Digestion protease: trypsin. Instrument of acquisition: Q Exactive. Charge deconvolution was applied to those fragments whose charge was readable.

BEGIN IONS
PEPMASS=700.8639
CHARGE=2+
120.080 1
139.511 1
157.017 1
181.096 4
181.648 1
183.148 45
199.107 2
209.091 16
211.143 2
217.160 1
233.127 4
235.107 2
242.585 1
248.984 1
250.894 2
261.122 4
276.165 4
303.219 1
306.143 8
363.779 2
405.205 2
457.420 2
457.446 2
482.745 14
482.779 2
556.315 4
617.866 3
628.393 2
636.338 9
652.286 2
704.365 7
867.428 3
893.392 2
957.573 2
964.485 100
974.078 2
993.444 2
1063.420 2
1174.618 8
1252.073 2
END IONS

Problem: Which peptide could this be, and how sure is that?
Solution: EPPIPYWLETR
Probability: 99%

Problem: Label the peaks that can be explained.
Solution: 276.165 [y2] | 405.205 [y3] | 704.365 [y5] | 867.428 [y6] | 964.485 [y7] | 482.745 [y7^2] | 1174.618 [y9] | 636.338 [y10^2] | 209.091 [b2-H2O] | 306.143 [b3-H2O] | 199.107 [a2] | 183.148 [internal-PI-CO] | 211.143 [internal-PI] | 233.127 [internal-PY-CO] | 261.122 [internal-PY]